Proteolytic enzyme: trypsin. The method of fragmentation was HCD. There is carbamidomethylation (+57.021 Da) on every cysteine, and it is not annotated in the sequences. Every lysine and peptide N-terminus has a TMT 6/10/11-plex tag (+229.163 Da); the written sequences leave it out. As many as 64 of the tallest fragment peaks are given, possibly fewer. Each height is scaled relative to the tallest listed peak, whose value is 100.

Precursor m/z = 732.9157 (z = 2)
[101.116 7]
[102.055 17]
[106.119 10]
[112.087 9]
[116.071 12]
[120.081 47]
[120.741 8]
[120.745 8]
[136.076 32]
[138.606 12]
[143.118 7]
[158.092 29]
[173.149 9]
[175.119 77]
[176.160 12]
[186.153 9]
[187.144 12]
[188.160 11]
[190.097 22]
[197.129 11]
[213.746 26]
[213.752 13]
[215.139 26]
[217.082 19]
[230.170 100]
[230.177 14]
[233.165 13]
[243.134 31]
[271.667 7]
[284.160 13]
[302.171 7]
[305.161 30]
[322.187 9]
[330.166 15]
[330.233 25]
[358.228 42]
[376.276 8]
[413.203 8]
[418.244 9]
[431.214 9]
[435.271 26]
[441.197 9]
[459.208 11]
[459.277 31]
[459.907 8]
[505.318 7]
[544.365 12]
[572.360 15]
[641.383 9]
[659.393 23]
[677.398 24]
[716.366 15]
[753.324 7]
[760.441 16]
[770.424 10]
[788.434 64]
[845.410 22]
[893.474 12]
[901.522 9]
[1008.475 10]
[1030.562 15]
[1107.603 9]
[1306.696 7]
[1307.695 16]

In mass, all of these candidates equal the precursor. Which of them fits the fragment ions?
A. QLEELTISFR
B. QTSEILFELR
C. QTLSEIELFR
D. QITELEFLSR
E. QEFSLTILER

C fits best. b and y ions matched: 4 for A, 7 for B, 13 for C, 5 for D and 3 for E.

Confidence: 99%
What each peak is:
230.170	intact tag
175.119	y1
788.434	b5
120.081	immonium F
358.228	b1
243.134	int EI
459.277	b2
305.161	y2-NH3
158.092	y1-NH3
215.139	int TL
435.271	y3
330.233	a1
677.398	y5
659.393	b4
217.082	int SE
102.055	immonium E
760.441	a5
572.360	b3
1030.562	b7
330.166	int LSE
284.160	int TLS-H2O
893.474	y7
187.144	int TL-CO
544.365	a3
197.129	int TL-H2O
459.208	int SEIE
770.424	b5-H2O
901.522	b6
112.087	immonium R-NH3
322.187	y2
431.214	int TLSE
641.383	b4-H2O
418.244	y3-NH3
1107.603	y9
302.171	int TLS